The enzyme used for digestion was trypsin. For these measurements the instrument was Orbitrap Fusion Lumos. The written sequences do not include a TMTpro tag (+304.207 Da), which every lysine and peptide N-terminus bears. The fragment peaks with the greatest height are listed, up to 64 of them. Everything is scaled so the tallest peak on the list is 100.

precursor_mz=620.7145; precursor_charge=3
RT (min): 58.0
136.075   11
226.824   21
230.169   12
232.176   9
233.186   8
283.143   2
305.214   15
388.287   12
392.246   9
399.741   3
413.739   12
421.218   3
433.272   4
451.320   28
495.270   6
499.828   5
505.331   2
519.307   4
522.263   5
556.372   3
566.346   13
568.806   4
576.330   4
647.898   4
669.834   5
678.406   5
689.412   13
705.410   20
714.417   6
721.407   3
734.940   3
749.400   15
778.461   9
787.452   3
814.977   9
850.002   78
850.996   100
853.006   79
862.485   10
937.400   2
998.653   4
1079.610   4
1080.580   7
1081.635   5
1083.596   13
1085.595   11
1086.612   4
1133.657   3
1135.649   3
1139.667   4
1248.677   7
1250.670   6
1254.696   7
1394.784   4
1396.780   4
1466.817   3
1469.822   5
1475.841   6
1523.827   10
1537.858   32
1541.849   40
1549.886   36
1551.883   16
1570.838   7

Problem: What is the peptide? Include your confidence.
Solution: SLDEIKDK
Confidence: 0.99
Other possibilities: n/a

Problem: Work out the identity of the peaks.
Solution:
305.214 → cleaved tag
392.246 → b1
451.320 → y1
499.828 → y3 2+
505.331 → b2
556.372 → y4 2+
566.346 → y2
647.898 → b6 2+
678.406 → y6 2+
705.410 → b7 2+
721.407 → a4
734.940 → y7 2+
749.400 → b4
862.485 → b5
998.653 → y3

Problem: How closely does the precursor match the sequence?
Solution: The calculated m/z comes out at 620.7135, for an error of +1.7 ppm.

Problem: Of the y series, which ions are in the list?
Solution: y1, y2, y3, y4, y6 and y7.

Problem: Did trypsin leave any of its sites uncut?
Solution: 1 in total, after K6.